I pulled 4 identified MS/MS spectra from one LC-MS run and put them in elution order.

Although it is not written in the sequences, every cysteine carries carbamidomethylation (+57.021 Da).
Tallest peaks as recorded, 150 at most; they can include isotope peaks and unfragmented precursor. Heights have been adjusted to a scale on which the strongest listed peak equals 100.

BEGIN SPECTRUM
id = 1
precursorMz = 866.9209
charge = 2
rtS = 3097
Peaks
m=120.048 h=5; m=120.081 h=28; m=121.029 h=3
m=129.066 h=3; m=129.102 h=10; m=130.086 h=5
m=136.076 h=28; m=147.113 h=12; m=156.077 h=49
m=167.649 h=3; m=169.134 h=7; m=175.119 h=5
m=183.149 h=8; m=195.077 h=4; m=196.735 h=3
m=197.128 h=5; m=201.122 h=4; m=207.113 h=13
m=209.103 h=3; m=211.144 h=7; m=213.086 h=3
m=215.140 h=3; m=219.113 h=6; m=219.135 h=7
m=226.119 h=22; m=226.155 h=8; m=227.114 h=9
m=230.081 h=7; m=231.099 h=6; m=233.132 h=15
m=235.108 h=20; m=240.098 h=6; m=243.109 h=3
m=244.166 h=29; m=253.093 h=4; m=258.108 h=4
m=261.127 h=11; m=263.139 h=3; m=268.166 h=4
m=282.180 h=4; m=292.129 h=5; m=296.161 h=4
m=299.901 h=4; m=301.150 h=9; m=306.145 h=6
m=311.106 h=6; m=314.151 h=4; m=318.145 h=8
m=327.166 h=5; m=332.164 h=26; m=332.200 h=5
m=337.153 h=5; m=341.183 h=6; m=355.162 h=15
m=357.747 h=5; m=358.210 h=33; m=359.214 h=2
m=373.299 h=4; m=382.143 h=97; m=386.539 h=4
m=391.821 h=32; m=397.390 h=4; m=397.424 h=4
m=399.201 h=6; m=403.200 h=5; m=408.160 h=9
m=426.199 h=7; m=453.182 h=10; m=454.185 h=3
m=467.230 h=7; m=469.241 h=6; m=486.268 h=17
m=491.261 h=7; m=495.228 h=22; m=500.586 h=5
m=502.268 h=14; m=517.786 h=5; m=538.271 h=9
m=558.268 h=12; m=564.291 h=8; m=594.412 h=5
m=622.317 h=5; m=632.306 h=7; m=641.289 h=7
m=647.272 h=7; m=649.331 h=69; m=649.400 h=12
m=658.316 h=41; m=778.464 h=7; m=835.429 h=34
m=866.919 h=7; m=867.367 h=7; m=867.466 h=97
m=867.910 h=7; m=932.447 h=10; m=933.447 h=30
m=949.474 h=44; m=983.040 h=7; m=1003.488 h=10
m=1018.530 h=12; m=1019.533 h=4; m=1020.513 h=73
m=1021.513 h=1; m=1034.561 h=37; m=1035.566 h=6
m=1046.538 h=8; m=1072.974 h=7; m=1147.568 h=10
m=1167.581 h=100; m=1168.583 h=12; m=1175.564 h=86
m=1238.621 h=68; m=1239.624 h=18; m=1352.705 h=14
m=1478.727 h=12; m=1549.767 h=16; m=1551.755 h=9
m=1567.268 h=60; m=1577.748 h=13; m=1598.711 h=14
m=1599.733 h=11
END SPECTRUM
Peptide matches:
  AYM(+15.99)IAFANSVYQNPK, 0.99
Assignments: 120.081 = immonium F | 129.102 = y1-H2O | 130.086 = y1-NH3 | 136.076 = immonium Y | 147.113 = y1 | 207.113 = a2 | 219.113 = int. AF | 226.155 = y2-H2O | 233.132 = int. M(+15.99)I-CO | 235.108 = b2 | 243.109 = int. QN | 244.166 = y2 | 261.127 = int. M(+15.99)I | 263.139 = int. VY | 292.129 = int. YQ | 301.150 = int. NSV | 311.106 = int. YM(+15.99) | 318.145 = b3-CH4SO | 332.164 = int. M(+15.99)IA | 332.200 = int. IAF | 341.183 = y3-NH3 | 358.210 = y3 | 359.214 = y3 isotope | 382.143 = b3 | 467.230 = a4 | 469.241 = y4-NH3 | 486.268 = y4 | 495.228 = b4 | 502.268 = b5-CH4SO | 632.306 = y5-NH3 | 649.331 = y5 | 835.429 = y7 | 866.919 = prec++ | 932.447 = y8-NH3 | 949.474 = y8 | 1003.488 = y9-NH3 | 1020.513 = y9 | 1021.513 = y9 isotope | 1167.581 = y10 | 1168.583 = y10 isotope | 1238.621 = y11 | 1239.624 = y11 isotope

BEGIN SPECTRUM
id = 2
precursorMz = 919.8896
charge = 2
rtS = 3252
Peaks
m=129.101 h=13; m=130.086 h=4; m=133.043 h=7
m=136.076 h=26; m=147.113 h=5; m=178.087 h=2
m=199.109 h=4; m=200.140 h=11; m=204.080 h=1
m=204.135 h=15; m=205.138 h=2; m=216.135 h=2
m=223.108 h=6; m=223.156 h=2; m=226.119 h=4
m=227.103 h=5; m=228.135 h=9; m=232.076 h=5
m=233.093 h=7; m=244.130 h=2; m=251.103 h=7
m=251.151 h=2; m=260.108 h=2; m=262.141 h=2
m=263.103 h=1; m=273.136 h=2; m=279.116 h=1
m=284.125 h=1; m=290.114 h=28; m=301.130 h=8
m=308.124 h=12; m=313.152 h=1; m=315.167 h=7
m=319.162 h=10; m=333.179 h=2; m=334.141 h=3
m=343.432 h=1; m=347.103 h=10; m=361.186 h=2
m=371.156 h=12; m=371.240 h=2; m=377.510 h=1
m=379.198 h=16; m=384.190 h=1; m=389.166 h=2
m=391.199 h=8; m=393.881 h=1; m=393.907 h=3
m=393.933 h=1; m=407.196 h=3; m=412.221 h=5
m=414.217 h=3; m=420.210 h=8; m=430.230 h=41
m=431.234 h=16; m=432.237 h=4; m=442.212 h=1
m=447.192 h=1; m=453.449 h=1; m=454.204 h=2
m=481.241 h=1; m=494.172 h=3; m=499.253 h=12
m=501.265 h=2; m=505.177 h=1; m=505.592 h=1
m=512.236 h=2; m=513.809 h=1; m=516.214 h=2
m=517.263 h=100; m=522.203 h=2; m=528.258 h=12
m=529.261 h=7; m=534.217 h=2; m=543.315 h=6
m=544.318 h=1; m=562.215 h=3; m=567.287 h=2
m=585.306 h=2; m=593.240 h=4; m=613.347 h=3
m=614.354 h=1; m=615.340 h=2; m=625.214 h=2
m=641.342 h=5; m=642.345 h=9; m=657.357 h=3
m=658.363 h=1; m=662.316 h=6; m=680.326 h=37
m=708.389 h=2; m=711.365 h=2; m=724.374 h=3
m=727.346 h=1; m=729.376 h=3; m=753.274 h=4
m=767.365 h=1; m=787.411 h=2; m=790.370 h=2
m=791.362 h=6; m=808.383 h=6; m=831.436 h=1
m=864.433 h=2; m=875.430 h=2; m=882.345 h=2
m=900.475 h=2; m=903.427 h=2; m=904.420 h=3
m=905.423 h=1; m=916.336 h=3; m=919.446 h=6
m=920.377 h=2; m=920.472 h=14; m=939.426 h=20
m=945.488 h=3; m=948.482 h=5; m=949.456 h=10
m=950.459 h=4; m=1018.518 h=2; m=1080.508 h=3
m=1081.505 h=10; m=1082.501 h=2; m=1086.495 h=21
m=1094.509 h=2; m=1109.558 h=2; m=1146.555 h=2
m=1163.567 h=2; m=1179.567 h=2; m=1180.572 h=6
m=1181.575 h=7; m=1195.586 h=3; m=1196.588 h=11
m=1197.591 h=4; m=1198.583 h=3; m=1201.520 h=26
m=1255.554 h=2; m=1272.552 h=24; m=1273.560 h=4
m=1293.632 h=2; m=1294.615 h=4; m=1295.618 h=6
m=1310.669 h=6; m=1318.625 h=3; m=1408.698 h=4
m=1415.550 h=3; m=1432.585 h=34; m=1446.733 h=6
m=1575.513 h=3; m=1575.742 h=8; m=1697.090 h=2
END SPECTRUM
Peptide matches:
  YSGVCADFMQYPTGDK, 0.99
Assignments: 129.101 = y1-H2O | 130.086 = y1-NH3 | 133.043 = immonium C(cam) | 136.076 = immonium Y | 147.113 = y1 | 199.109 = int. PT | 204.080 = int. CA-CO | 223.108 = a2 | 232.076 = int. CA | 233.093 = b2-H2O | 244.130 = y2-H2O | 251.103 = b2 | 260.108 = int. VC | 262.141 = y2 | 263.103 = int. DF | 279.116 = int. FM | 290.114 = b3-H2O | 308.124 = b3 | 319.162 = y3 | 334.141 = int. ADF | 347.103 = int. CAD | 371.156 = int. PTGD | 379.198 = a4 | 407.196 = b4 | 420.210 = y4 | 494.172 = int. CADF | 499.253 = y5-H2O | 517.263 = y5 | 522.203 = int. DFMQ | 662.316 = y6-H2O | 680.326 = y6 | 790.370 = y7-H2O | 791.362 = y7-NH3 | 808.383 = y7 | 882.345 = b8-H2O | 939.426 = y8 | 1086.495 = y9 | 1201.520 = y10 | 1272.552 = y11 | 1273.560 = y11 isotope | 1415.550 = y12-NH3 | 1432.585 = y12

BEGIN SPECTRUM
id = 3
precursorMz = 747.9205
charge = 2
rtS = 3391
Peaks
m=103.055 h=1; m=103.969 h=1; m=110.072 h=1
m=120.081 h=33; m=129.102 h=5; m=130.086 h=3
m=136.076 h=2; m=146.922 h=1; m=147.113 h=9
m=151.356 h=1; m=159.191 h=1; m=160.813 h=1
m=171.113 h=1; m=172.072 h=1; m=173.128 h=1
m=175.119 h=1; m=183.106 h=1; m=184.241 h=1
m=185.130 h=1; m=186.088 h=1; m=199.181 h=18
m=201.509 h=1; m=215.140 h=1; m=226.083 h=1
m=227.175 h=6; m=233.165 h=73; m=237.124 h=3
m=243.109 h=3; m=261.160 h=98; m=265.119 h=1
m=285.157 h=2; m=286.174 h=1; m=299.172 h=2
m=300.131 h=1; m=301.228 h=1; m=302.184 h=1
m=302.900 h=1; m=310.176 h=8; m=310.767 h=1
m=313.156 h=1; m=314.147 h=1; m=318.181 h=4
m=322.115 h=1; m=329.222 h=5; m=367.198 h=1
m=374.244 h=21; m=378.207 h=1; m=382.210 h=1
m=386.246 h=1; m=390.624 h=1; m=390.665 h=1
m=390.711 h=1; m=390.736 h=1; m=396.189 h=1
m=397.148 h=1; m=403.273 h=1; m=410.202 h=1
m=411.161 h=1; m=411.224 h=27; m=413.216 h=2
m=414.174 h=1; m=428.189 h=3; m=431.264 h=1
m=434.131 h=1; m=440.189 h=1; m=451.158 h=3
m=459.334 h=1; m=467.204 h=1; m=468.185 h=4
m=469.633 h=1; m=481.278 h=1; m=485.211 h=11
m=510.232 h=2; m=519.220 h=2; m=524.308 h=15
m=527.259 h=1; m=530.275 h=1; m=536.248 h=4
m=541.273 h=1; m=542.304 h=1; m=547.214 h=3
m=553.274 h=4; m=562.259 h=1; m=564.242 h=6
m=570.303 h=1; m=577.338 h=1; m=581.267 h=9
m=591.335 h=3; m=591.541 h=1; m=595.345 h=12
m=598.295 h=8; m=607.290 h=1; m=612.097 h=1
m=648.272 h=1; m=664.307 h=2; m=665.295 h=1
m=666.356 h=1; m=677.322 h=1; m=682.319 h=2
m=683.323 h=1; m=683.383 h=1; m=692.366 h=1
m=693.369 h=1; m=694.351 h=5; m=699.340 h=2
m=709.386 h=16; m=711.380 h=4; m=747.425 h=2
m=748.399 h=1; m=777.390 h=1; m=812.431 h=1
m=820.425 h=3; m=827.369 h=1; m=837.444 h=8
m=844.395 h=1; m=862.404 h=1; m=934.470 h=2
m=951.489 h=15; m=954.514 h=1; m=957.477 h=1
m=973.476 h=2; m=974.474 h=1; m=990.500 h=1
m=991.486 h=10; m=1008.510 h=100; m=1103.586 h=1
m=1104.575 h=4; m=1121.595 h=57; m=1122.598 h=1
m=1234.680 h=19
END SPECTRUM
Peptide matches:
  FLIIGNQNAITYK, 0.99
Assignments: 120.081 = immonium F | 129.102 = y1-H2O | 130.086 = y1-NH3 | 136.076 = immonium Y | 147.113 = y1 | 171.113 = int. IG | 172.072 = int. GN | 185.130 = int. AI | 186.088 = int. NA | 199.181 = int. LI-CO | 215.140 = int. IT | 227.175 = int. LI | 233.165 = a2 | 237.124 = int. TY-CO | 243.109 = int. NQ | 261.160 = b2 | 265.119 = int. TY | 285.157 = int. IGN | 286.174 = int. AIT | 299.172 = int. NAI | 300.131 = int. GNQ | 310.176 = y2 | 314.147 = int. QNA | 374.244 = b3 | 411.224 = y3 | 413.216 = int. IGNQ | 414.174 = int. GNQN | 428.189 = int. NQNA | 524.308 = y4 | 577.338 = y5-H2O | 595.345 = y5 | 692.366 = y6-NH3 | 693.369 = y6-NH3 isotope | 709.386 = y6 | 820.425 = y7-NH3 | 837.444 = y7 | 934.470 = y8-NH3 | 951.489 = y8 | 990.500 = y9-H2O | 991.486 = y9-NH3 | 1008.510 = y9 | 1103.586 = y10-H2O | 1104.575 = y10-NH3 | 1121.595 = y10 | 1122.598 = y10 isotope | 1234.680 = y11

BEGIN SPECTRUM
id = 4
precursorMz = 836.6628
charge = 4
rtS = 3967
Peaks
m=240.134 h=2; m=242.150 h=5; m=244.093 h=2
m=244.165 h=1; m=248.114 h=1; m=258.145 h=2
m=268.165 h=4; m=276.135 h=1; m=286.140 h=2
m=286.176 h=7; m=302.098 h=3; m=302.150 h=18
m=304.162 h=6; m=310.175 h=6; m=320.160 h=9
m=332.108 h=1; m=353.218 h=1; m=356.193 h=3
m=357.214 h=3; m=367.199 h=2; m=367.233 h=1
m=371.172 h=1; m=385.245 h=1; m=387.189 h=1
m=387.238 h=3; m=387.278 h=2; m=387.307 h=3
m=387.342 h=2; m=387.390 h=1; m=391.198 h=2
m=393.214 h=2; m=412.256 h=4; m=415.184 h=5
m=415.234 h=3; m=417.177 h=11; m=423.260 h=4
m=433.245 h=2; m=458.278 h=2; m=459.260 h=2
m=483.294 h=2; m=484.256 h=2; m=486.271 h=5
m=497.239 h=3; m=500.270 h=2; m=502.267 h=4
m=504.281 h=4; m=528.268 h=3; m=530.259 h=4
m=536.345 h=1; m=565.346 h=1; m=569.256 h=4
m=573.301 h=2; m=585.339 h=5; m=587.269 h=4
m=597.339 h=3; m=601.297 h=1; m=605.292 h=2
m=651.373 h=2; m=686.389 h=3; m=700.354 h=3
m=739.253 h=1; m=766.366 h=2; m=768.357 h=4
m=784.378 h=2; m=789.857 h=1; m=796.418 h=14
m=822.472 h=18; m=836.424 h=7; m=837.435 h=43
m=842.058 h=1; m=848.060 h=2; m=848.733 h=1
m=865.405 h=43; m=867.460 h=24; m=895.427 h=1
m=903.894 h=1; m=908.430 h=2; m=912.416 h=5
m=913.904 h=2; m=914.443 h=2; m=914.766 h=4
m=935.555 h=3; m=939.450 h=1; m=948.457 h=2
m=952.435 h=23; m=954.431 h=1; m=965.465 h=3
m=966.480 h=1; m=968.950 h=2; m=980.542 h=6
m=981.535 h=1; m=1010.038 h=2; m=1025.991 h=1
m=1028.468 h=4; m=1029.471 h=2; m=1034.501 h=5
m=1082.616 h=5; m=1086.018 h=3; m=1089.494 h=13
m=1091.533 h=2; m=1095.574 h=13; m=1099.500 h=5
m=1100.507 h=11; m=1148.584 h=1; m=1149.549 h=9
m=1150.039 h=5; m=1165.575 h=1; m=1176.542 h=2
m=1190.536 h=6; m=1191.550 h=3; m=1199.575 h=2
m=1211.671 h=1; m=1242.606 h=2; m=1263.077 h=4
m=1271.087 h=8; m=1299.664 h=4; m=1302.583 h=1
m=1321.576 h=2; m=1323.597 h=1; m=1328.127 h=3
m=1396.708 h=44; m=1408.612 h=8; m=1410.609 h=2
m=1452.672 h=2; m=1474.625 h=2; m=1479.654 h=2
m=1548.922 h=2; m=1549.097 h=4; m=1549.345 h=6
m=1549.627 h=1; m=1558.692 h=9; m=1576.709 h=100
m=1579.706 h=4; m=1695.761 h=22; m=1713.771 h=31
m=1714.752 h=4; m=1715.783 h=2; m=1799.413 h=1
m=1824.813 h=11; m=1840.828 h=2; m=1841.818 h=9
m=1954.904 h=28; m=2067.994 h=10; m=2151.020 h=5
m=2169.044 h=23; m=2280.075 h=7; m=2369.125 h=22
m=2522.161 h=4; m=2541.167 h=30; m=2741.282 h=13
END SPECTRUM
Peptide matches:
  FATLAVSLGDAETLIQHPASMTHSPYTAEER, 0.99
Assignments: 240.134 = int. AVS-H2O | 242.150 = int. IQ | 244.093 = int. GDA | 258.145 = int. AVS | 268.165 = int. ATL-H2O | 286.140 = int. LGD | 286.176 = int. ATL | 302.150 = b3-H2O | 304.162 = y2 | 320.160 = b3 | 357.214 = int. ATLA | 385.245 = int. TLAV | 415.234 = b4-H2O | 433.245 = b4 | 486.271 = b5-H2O | 504.281 = b5 | 585.339 = b6-H2O | 605.292 = y5 | 768.357 = y6 | 865.405 = y7 | 912.416 = y16-H2O++ | 914.443 = y25+++ | 952.435 = y8 | 968.950 = y17-H2O++ | 1025.991 = y18-NH3++ | 1034.501 = y18++ | 1089.494 = y9 | 1149.549 = y20++ | 1176.542 = y21-NH3++ | 1190.536 = y10 | 1271.087 = y23++ | 1321.576 = y11 | 1408.612 = y12 | 1479.654 = y13 | 1558.692 = y14-H2O | 1576.709 = y14 | 1695.761 = y15-H2O | 1713.771 = y15 | 1824.813 = y16-NH3 | 1841.818 = y16 | 1954.904 = y17 | 2067.994 = y18 | 2151.020 = y19-H2O | 2169.044 = y19 | 2280.075 = y20-H2O | 2369.125 = y21 | 2541.167 = y23 | 2741.282 = y25

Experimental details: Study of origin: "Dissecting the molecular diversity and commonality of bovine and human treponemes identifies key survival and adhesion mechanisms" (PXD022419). Experimental condition: organism: Treponema phagedenis; material: cell pellet. Cleaved with trypsin. The mass spectrometer was Q Exactive.